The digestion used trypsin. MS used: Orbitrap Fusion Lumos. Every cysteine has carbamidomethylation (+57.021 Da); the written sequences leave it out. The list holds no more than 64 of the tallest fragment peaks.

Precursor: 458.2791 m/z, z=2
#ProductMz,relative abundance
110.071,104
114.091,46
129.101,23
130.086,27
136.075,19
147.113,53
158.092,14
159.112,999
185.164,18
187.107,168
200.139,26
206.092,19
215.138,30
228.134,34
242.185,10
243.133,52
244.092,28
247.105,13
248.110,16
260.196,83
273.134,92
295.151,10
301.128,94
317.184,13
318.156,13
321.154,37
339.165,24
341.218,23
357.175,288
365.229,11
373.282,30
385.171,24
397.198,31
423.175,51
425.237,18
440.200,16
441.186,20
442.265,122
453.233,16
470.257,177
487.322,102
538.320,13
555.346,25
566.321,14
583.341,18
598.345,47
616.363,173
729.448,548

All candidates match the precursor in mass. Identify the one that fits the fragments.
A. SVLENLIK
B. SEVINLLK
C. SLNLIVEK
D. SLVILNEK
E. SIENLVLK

A, peptide SVLENLIK.

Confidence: confident, 99%
Peak annotations:
- y1, 147.113
- y2, 260.196
- y3, 373.282
- y4, 487.322
- y5, 616.363
- y6, 729.448
- y6++, 365.229
- b2, 187.107
- y1-H2O, 129.101
- y1-NH3, 130.086
- y2-H2O, 242.185
- a2, 159.112
- NL-CO internal, 200.139
- LE-CO internal, 215.138
- NL internal, 228.134
- LE internal, 243.133
- EN internal, 244.092
- LEN-H2O internal, 339.165
- NLI internal, 341.218
- LEN internal, 357.175
- LENL internal, 470.257